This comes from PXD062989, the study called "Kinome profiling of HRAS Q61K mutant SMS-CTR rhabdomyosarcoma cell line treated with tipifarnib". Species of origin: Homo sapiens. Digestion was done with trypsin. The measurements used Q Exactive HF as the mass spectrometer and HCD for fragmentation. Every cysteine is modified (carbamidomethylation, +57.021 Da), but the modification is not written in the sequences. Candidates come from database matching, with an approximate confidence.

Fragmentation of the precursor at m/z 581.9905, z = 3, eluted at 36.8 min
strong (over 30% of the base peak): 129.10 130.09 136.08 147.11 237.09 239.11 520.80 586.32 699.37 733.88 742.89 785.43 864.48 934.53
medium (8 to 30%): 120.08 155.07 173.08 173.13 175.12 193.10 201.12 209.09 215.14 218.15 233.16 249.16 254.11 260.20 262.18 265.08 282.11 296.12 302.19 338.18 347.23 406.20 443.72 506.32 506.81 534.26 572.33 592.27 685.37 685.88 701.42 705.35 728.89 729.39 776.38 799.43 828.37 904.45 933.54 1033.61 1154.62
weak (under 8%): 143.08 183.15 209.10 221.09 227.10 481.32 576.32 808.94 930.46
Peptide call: RLPRPPPPEMPESLK
Confidence: 99%
Modified residues: none
Chemical formula: C78H130N22O21S
Theoretical neutral mass: 1742.9502 Da
Precursor mass error: -0.3 ppm
Explained intensity: 47%
Backbone bonds with an ion: 7 of 14
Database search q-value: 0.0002
Source protein: Solute carrier family 25 member 3 (SLC25A3, Q00325)
Position in protein: 341-355
Organism: Homo sapiens
Neutral mass: 1742.950 Da
Order not shown by the fragments: R1-R4, P8-E9, P11-E12
Peak labels: y1-H2O+ 129.10, y1-NH3+ 130.09, y1+ 147.11, b3-H2O++ 175.12, y2+ 260.20, b4++ 262.18, b5-NH3++ 302.19, y3+ 347.23, b4-NH3+ 506.32, b9++ 520.80, prec-NH3+++ 576.32, b10++ 586.32, b12++ 699.37, y13-H2O++ 728.89, y13-H2O++ iso1 729.39, b13-H2O++ 733.88, b13++ 742.89, y14-H2O++ 785.43, b14++ 799.43, y8+ 930.46, b10-NH3+ 1154.62